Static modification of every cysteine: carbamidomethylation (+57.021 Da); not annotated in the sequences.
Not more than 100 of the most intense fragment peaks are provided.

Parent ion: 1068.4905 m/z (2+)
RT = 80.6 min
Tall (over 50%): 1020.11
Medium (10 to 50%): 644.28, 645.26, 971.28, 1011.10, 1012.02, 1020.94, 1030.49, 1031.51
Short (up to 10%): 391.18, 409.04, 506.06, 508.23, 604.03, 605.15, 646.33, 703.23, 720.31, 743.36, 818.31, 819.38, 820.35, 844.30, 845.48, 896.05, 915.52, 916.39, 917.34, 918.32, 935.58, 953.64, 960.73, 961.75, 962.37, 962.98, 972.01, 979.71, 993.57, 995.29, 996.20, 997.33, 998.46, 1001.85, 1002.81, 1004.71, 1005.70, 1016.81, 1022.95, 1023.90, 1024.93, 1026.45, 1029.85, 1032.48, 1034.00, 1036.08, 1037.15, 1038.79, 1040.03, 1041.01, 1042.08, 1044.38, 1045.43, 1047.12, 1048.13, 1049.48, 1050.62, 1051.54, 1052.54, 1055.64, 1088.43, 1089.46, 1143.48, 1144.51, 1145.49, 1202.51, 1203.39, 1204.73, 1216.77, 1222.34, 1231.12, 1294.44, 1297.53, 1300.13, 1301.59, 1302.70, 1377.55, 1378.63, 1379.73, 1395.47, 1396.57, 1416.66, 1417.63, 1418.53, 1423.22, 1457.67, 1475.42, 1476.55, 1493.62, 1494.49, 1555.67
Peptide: QPS(+79.97)LDVDVGDPNPDVVSFR
Confidence: 0.90
PTMs: phosphorylation on S3
Elemental formula: C89H139N24O35P
Calculated mass: 2134.9572 Da
Matched intensity: 15%
Bond coverage: 10 of 18
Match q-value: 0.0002
Protein match: Dual specificity calcium/calmodulin-dependent 3',5'-cyclic nucleotide phosphodiesterase 1B (Pde1b, Q01065)
Protein positions: 463-481
Species: Mus musculus
Measured neutral mass: 2134.966 Da
Order not shown by the fragments: Q1-L4, D5-V6, P13-V15, S17-R19
Peak assignments: {"391.18": "y3-H2O", "409.04": "y3", "506.06": "b4", "508.23": "y4", "604.03": "b5-NH3", "703.23": "b6-NH3", "720.31": "b6", "818.31": "b7-NH3", "819.38": "y7", "820.35": "y7+i", "915.52": "y8-H2O", "1030.49": "y9", "1088.43": "b10-H2O", "1089.46": "b10-NH3", "1145.49": "y10", "1202.51": "y11", "1203.39": "b11", "1301.59": "y12", "1302.70": "y12+i", "1416.66": "y13"}

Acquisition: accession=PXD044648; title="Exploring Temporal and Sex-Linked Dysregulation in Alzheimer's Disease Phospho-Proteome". In terms of species, the sample is from Mus musculus. enzyme=trypsin. These are CID spectra acquired on LTQ Orbitrap Elite. Expect fragment mass errors of up to 0.5 m/z.